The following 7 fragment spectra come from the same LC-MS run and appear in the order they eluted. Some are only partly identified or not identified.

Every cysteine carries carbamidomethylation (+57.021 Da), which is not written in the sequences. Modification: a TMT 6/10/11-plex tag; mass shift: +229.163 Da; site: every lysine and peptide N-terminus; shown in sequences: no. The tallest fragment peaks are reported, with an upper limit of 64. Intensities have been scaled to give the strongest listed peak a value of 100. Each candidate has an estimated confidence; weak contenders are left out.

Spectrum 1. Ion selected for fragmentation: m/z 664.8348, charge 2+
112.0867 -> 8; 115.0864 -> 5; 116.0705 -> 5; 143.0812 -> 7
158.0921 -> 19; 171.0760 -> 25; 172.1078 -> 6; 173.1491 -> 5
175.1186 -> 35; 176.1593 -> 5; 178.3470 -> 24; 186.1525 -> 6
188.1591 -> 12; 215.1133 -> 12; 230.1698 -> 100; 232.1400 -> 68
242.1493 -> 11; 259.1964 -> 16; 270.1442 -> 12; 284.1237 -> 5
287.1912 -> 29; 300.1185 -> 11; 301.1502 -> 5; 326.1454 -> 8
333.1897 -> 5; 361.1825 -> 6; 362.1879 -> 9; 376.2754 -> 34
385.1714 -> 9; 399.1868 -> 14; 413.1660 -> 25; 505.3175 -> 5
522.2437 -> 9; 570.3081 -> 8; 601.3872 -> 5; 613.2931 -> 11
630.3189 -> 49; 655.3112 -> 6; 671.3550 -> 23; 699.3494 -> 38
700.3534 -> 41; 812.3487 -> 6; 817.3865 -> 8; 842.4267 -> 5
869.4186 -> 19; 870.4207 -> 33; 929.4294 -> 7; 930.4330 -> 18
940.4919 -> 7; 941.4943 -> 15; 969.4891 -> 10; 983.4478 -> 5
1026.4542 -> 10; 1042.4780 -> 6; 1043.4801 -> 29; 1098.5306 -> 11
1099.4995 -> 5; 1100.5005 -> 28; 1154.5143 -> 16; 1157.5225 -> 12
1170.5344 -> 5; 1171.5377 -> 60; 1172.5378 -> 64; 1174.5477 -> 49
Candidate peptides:
  GP(+15.99)P(+15.99)GEP(+15.99)GVEGR (prob. 75%)
  something unlisted (prob. 25%)
Fragment matches: y1 +R at 175.1186, y2 +G at 232.1400, y3 +E at 361.1825, y6 +P(+15.99)GV at 630.3189, y9 +P(+15.99)GE at 929.4294, y10 +P(+15.99) at 1042.4780, b1 +G at 287.1912, b4 +P(+15.99)P(+15.99)G at 570.3081, b5 +E at 699.3494, b7 +P(+15.99)G at 869.4186, y1-NH3 at 158.0921, y2-NH3 at 215.1133, y6-NH3 at 613.2931, a1 at 259.1964, a5 at 671.3550, internal P(+15.99)GV at 270.1442, internal P(+15.99)P(+15.99)G at 284.1237, internal P(+15.99)GE at 300.1185, internal EP(+15.99)GV at 399.1868, internal P(+15.99)P(+15.99)GE at 413.1660, imm R-NH3 at 112.0867, tag ion at 230.1698

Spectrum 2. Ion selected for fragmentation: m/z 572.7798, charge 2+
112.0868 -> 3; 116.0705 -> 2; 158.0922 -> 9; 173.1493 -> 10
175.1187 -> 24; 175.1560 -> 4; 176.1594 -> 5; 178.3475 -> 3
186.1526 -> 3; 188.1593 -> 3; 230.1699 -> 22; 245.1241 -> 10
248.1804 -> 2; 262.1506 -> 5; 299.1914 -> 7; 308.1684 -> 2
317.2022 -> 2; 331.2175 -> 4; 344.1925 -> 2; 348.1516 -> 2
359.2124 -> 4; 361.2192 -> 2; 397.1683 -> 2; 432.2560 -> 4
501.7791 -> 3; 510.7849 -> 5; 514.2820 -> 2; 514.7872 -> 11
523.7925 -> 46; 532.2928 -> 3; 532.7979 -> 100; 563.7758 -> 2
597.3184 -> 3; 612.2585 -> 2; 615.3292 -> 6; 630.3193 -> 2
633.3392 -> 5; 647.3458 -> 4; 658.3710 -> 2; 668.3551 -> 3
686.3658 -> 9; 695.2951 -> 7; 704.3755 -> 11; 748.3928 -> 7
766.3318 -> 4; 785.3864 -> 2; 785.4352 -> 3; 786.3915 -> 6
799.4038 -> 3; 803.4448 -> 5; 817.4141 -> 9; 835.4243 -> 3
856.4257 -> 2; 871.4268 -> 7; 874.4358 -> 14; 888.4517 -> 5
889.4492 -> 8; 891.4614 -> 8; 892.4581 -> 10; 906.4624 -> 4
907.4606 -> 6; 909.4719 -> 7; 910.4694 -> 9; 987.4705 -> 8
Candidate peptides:
  S(+79.97)TNTAVSR (prob. 95%)
Formula: C40[13C]4H79N13[15N]O19P; Error: -3.3 ppm; Matched intensity: 36%; Order not fixed by the main ion series: none
Fragment matches: y1 +R at 175.1187, y2 +S at 262.1506, y3 +V at 361.2192, y4 +A at 432.2560, y6 +NT at 647.3458, y7 +T at 748.3928, b1 +S(+79.97) at 397.1683, b3 +TN at 612.2585, y1-NH3 at 158.0922, y2-NH3 at 245.1241, y3-NH3 at 344.1925, y6-NH3 at 630.3193, b3-H3PO4 at 514.2820, b4-H3PO4 at 615.3292, b4-H2O at 695.2951, b5-H3PO4 at 686.3658, b5-H2O at 766.3318, b6-H3PO4 at 785.4352, prec-H3PO4++ at 523.7925, prec-H2O++ at 563.7758, imm R-NH3 at 112.0868, tag ion at 230.1699

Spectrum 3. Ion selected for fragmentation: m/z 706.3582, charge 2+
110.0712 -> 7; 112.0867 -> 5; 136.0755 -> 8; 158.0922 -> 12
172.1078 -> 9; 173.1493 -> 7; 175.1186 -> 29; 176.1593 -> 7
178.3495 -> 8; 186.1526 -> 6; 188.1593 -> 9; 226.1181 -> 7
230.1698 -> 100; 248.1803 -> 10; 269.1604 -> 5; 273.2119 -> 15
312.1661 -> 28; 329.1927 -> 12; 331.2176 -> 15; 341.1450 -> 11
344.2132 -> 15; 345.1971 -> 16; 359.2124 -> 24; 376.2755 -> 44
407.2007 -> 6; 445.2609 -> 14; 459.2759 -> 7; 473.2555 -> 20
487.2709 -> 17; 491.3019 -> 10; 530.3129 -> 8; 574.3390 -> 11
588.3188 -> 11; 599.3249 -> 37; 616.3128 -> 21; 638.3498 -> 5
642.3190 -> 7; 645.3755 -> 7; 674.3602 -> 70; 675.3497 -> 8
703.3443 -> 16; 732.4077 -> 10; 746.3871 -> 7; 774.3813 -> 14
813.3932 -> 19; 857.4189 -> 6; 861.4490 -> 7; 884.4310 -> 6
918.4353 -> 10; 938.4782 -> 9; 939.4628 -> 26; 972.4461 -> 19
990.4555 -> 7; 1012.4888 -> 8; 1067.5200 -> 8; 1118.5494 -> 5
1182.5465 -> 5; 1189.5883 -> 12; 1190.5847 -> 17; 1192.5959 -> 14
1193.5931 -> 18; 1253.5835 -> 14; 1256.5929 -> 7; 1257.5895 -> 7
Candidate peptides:
  NEPQN(+0.98)AAGAPGR (prob. 98%)
Formula: C55[13C]4H95N18[15N]O21; Error: -2.5 ppm; Matched intensity: 37%; Order not fixed by the main ion series: P3-N5, A7-G8, P10-G11
Fragment matches: y1 +R at 175.1186, y3 +PG at 329.1927, y7 at 599.3249, y10 +PQN(+0.98) at 939.4628, b1 +N at 344.2132, b2 +E at 473.2555, b5 +PQN(+0.98) at 813.3932, b6 +A at 884.4310, b8 +AG at 1012.4888, y1-NH3 at 158.0922, y3-NH3 at 312.1661, a2 at 445.2609, internal GAP at 226.1181, internal PQN(+0.98) at 341.1450, imm R-NH3 at 112.0867, tag ion at 230.1698

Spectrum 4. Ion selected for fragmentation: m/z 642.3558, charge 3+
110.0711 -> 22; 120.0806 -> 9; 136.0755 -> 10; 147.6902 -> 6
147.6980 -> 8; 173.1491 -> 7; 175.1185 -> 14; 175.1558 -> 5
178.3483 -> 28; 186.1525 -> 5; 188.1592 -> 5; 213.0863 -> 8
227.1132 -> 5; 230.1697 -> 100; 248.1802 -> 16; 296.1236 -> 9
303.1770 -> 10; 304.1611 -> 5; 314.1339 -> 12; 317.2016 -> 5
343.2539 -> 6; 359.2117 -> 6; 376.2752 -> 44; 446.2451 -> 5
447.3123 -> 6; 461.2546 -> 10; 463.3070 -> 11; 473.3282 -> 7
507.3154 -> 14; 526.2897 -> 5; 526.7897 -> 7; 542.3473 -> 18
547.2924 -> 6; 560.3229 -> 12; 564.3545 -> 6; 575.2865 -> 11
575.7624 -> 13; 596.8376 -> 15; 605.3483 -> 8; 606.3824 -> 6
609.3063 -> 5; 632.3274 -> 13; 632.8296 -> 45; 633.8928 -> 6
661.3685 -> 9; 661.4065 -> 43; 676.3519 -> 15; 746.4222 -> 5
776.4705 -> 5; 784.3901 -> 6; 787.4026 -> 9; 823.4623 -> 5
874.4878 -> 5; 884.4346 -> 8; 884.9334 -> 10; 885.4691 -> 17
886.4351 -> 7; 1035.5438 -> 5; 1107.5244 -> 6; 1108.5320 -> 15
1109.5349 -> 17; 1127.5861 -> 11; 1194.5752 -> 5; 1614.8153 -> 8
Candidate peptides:
  SSGVTFSRPDPTSK isolated at M+1 (prob. 99%)
Formula: C78[13C]8H140N20[15N]2O27; Matched intensity: 43%; Order not fixed by the main ion series: S2-G3, F6-R8, P9-D10
Fragment matches: y1 +K at 376.2752, y2 +S at 463.3070, y3 +T at 564.3545, y4 +P at 661.4065, b1 +S at 317.2016, b3 +SG at 461.2546, b4 +V at 560.3229, b5 +T at 661.3685, b8++ +FSR at 526.2897, b10++ +PD at 632.3274, internal DPT-H2O at 296.1236, internal DPT at 314.1339, imm F at 120.0806, tag ion at 230.1697, b8++ iso1 at 526.7897, b10++ iso1 at 632.8296

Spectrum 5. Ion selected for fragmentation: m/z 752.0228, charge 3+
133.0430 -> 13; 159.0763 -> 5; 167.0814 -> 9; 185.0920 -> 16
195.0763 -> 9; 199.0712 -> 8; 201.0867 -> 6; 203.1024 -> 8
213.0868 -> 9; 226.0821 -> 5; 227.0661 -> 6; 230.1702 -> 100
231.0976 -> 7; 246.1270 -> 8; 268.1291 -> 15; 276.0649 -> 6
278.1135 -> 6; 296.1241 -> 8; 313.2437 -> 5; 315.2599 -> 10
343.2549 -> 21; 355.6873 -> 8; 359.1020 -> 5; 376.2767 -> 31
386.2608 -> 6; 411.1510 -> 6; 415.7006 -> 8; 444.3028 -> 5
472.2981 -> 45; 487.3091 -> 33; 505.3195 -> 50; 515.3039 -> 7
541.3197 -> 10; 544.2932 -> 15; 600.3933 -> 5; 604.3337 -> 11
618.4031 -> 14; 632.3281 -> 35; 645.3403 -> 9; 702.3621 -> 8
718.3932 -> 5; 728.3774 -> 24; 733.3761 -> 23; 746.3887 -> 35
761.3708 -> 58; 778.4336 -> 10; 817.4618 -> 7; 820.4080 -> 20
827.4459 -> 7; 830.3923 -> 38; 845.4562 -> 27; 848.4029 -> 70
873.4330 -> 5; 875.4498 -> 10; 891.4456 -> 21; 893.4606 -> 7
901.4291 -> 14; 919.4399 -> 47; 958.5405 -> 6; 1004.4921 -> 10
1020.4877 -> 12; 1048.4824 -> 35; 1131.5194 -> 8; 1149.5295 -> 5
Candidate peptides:
  IECESAETTED(-18.01)CIEK (prob. 40%)
  IECESAETT(-18.01)EDCIEK (prob. 30%)
  IECESAETTE(-18.01)DCIEK (prob. 15%)
  IECESAET(-18.01)TEDCIEK (prob. 5%)
Fragment matches under the best match: y1 +K at 376.2767, y2 +E at 505.3195, y3 +I at 618.4031, y4 +C at 778.4336, y5 +D(-18.01) at 875.4498, y6 +E at 1004.4921, b1 +I at 343.2549, b2 +E at 472.2981, b3 +C at 632.3281, b4 +E at 761.3708, b5 +S at 848.4029, b6 +A at 919.4399, b7 +E at 1048.4824, b8 +T at 1149.5295, y2-H2O at 487.3091, y3-H2O at 600.3933, b5-H2O at 830.3923, b6-H2O at 901.4291, b8-H2O at 1131.5194, a1 at 315.2599, a2 at 444.3028, a3 at 604.3337, a4 at 733.3761, a5 at 820.4080, a6 at 891.4456, a7 at 1020.4877, internal SA at 159.0763, internal TT-H2O at 185.0920, internal ED(-18.01)-CO at 199.0712, internal AE at 201.0867, internal TT at 203.1024, internal ET-H2O at 213.0868, internal ED(-18.01) at 227.0661, internal ET at 231.0976, imm C(cam) at 133.0430, tag ion at 230.1702

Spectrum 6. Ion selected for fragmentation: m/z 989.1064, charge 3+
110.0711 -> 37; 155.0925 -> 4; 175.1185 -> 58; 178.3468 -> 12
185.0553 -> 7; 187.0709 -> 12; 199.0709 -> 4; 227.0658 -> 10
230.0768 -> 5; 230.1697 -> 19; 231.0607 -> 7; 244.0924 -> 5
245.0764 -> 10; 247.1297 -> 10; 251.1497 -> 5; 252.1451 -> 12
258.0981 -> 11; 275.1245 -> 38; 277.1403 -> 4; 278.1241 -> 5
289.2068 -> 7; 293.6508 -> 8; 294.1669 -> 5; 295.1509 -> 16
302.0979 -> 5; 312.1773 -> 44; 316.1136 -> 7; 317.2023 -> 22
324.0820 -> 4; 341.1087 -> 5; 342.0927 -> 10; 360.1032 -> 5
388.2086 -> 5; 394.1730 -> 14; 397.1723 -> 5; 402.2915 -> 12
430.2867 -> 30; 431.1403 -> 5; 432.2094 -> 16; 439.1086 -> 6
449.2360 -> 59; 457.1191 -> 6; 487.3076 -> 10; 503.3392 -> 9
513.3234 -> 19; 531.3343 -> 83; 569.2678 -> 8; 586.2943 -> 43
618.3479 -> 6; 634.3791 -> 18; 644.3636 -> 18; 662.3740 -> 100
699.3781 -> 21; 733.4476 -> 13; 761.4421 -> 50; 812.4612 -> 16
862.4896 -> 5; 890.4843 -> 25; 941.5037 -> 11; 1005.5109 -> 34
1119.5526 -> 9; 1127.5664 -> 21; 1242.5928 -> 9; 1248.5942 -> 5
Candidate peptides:
  SLTMVEDNEDDDEDGEELLHHHR isolated at M+1 (prob. 99%)
Formula: C118[13C]4H187N34[15N]O49S; Matched intensity: 90%; Order not fixed by the main ion series: D10-E13, G15-E16
Fragment matches: y1 +R at 175.1185, y2 +H at 312.1773, y3 +H at 449.2360, y4 +H at 586.2943, y4++ at 293.6508, y5 +L at 699.3781, y6 +L at 812.4612, y7 +E at 941.5037, y9 +GE at 1127.5664, y10 +D at 1242.5928, b1 +S at 317.2023, b2 +L at 430.2867, b3 +T at 531.3343, b4 +M at 662.3740, b5 +V at 761.4421, b6 +E at 890.4843, b7 +D at 1005.5109, b8 +N at 1119.5526, b9 +E at 1248.5942, y2-H2O at 294.1669, y2-NH3 at 295.1509, y3-NH3 at 432.2094, y4-NH3 at 569.2678, b3-H2O at 513.3234, b4-H2O at 644.3636, a1 at 289.2068, a2 at 402.2915, a3 at 503.3392, a4 at 634.3791, a5 at 733.4476, a6 at 862.4896, internal GE at 187.0709, internal ED-H2O at 227.0658, internal DN at 230.0768, internal DD at 231.0607, internal NE at 244.0924, internal ED at 245.0764, internal HH-CO at 247.1297, internal LH at 251.1497, internal HH at 275.1245, internal EDG at 302.0979, internal GEE at 316.1136, internal EDD-H2O at 342.0927, internal EDD at 360.1032, internal LHH at 388.2086, internal EDGE at 431.1403, imm H at 110.0711, tag ion at 230.1697

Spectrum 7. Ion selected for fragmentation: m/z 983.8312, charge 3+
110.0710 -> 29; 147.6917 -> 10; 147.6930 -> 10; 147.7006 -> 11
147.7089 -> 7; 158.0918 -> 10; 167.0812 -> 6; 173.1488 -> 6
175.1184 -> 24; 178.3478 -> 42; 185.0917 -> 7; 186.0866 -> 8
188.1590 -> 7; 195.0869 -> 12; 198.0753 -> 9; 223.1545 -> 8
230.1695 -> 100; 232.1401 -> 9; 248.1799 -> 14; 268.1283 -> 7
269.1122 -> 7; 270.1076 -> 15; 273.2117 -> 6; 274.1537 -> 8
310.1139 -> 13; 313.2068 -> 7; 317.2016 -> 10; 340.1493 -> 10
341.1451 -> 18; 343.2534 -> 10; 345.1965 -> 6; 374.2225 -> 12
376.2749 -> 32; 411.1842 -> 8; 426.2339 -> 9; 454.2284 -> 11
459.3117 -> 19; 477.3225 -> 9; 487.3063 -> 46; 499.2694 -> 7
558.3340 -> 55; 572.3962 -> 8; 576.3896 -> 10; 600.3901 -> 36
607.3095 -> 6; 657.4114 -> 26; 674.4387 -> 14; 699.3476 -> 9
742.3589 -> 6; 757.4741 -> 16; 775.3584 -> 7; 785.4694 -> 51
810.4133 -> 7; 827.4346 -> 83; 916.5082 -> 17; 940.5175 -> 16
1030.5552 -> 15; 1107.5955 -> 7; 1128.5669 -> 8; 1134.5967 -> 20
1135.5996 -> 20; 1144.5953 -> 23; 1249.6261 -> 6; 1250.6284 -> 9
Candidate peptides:
  SGLLGQMNNPSTNGVN(+0.98)GHLPGDALAAGR isolated at M+1 (prob. 85%)
  something unlisted (prob. 15%)
Formula: C120[13C]4H203N38[15N]O42S; Matched intensity: 70%; Order not fixed by the main ion series: P10-V15, G17-H18, P20-D22, A23-A26
Fragment matches: y1 +R at 175.1184, y2 +G at 232.1401, y6 at 558.3340, y9 +PGD at 827.4346, y10 +L at 940.5175, y12 +GH at 1134.5967, y13 +N(+0.98) at 1249.6261, b1 +S at 317.2016, b2 +G at 374.2225, b3 +L at 487.3063, b4 +L at 600.3901, b5 +G at 657.4114, b6 +Q at 785.4694, b7 +M at 916.5082, b8 +N at 1030.5552, b9 +N at 1144.5953, y1-NH3 at 158.0918, y9-NH3 at 810.4133, a3 at 459.3117, a4 at 572.3962, a6 at 757.4741, internal PS-H2O at 167.0812, internal PS at 185.0917, internal GQ at 186.0866, internal GH at 195.0869, internal PGD at 270.1076, internal N(+0.98)GH at 310.1139, internal PGDA at 341.1451, internal PGDAL at 454.2284, imm H at 110.0710, tag ion at 230.1695, y12 iso1 at 1135.5996, y13 iso1 at 1250.6284

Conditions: Organisms in this study: Homo sapiens and Mus musculus. The study profiles proteome, phosphoproteome and enriched kinome of estrogen receptor-positive breast cancer patient-derived xenograft tumors, including ESR1 fusion-driven models, to find kinase reprogramming that could be targeted. Tumors were compared in multiplexed TMT experiments with deep fractionation and by targeted kinobead assays. Recorded for this sample: material: patient-derived xenograft tumor; clinical group: ER-positive breast cancer; fraction: 04. Digestion was done with trypsin. Acquired on LTQ Orbitrap with HCD.